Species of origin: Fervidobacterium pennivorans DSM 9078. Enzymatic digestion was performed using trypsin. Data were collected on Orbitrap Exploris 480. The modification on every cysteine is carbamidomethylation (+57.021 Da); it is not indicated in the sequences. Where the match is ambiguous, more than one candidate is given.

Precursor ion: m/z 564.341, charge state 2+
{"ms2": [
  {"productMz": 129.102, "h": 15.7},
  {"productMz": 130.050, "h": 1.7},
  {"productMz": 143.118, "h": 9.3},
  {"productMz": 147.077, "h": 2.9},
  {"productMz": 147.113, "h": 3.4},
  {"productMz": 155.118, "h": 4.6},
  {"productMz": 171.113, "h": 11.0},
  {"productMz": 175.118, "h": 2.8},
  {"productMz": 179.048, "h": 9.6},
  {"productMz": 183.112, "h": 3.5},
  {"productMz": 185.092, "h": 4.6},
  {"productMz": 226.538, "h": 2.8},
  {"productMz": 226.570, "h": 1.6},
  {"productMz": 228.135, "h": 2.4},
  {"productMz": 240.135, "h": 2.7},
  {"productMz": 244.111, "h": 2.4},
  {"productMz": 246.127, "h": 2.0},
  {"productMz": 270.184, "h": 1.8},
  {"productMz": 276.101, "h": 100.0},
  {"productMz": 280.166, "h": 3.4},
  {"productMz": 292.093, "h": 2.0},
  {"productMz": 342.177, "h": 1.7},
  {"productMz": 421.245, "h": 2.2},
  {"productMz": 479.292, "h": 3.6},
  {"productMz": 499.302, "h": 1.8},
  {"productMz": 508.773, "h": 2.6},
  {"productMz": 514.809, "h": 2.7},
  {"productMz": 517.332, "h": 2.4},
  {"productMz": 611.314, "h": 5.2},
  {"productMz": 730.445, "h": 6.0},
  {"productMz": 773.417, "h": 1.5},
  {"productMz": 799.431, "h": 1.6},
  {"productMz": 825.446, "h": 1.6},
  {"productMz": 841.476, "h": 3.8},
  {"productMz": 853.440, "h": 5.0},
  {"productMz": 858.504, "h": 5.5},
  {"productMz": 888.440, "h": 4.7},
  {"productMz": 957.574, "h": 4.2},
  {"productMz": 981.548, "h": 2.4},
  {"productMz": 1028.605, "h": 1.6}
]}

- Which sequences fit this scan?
  1. VAVQNVKLEK	99%

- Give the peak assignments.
  147.113: y1 | 517.332: y4 | 730.445: y6 | 858.504: y7 | 957.574: y8 | 479.292: y8++ | 1028.605: y9 | 514.809: y9++ | 171.113: b2 | 270.184: b3 | 129.102: y1-H2O | 841.476: y7-NH3 | 421.245: y7-NH3++ | 143.118: a2 | 342.177: int VQN

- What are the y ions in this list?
  y1, y4, y6, y7, y8 and y9.

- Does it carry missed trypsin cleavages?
  1, after K7.

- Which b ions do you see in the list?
  b2 and b3.

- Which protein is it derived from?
  5'-nucleotidase/2',3'-cyclic phosphodiesterase-like hydrolase (Ferpe_1001, H9UC67), residues 289 to 298.